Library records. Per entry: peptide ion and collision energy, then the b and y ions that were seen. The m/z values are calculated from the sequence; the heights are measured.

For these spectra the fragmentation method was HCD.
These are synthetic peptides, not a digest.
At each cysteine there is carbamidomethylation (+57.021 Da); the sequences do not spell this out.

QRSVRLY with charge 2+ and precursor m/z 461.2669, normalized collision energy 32
182.081	50	y1
285.167	20	b2
295.165	19	y2
314.188	88	b5++
370.730	45	b6++
372.199	7	b3
397.238	17	y6++
451.266	27	y3
471.267	14	b4
550.335	17	y4
637.367	100	y5

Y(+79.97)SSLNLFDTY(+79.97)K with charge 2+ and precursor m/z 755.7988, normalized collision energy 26
147.113	14	y1
331.069	53	b2
390.142	26	y2
418.101	29	b3
491.190	15	y3
590.768	9	y9++
606.217	59	y4
645.228	9	b5
753.286	94	y5
758.312	12	b6
866.370	51	y6
980.412	100	y7
1093.497	33	y8
1180.529	46	y9

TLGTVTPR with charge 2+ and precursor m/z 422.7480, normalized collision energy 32
175.119	8	y1
215.139	14	b2
272.172	6	y2
373.219	6	y3
472.288	8	y4
573.336	8	y5
630.357	100	y6
743.441	3	y7

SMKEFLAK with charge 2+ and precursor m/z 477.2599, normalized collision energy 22
147.113	34	y1
218.150	22	y2
219.080	26	b2
331.234	6	y3
347.175	4	b3
368.224	77	y6++
433.744	29	y7++
476.217	12	b4
607.345	49	y5
623.286	6	b5
735.440	100	y6
807.407	24	b7
866.480	2	y7